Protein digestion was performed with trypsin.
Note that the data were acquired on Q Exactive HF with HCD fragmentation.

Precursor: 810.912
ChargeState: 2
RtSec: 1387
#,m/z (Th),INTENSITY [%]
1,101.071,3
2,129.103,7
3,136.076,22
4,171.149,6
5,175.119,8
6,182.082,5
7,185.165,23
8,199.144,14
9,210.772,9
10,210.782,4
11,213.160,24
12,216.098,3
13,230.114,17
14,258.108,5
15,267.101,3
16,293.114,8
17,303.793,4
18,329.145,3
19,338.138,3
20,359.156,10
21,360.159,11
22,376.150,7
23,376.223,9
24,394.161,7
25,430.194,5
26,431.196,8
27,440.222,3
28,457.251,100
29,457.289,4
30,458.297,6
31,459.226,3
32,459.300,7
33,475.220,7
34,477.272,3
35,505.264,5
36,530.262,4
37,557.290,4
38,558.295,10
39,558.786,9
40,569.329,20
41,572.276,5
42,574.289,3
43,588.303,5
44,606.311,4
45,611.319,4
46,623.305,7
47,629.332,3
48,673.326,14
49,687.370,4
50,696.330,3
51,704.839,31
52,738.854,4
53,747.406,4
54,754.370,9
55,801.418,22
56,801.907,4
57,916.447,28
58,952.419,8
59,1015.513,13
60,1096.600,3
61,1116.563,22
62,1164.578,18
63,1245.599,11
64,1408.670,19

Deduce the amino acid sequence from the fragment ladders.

Precursor: m/z 810.912; charge: 2+; neutral mass: 1619.809 Da.

y ions: C-terminus first, starting mass water plus a proton (19.018):
y1 175.119: +156.101 = R
y ion 457.251: +282.132 = residues left unassigned
y ion 572.276: +115.025 = D
y ion 673.326: +101.050 = T
y ion 801.418: +128.092 = K
y ion 916.447: +115.029 = D
y ion 1015.513: +99.066 = V
y ion 1116.563: +101.050 = T
y ion 1245.599: +129.036 = E
y ion 1408.670: +163.071 = Y
Taking the last y ion from MH+ leaves 212.15 = maybe L/I + V; order not shown

b series (read from the N-terminus; start 1.007, a proton):
b2 213.160: +212.153 = maybe L/I + V; order not shown
b3 376.223: +163.063 = Y
b4 505.264: +129.041 = E
b5 606.311: +101.047 = T
b ion 1164.578: +558.267 = residues left unassigned

Putting the steps together: <gap 212.153>YETVDKTD<gap 282.132>R. This is not a full sequence.

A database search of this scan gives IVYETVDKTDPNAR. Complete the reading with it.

212.153: IV, 212.152 by calculation
282.132: PNA, 282.133 by calculation
Total: 1619.816 Da calculated, 1619.809 Da from the precursor.

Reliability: 90%
Ions assigned:
ion	m/z
y4	457.25
y12^2	704.84
y8	916.45
b2	213.16
a2	185.17
imm(Y)	136.08
y7	801.42
y10	1116.56
y12	1408.67
b10	1164.58
y6	673.33
y9	1015.51
y11	1245.60
y13^2	754.37
b3	376.22
y10^2	558.79
y1	175.12
int. YE	293.11
int. YET	394.16
int. YET-18	376.15
y11^2	623.31
b5-18	588.30
y5	572.28
b4	505.26
b6-18	687.37
precursor-18^2	801.91
b5	606.31
y4-17	440.22
a4	477.27
y12-17^2	696.33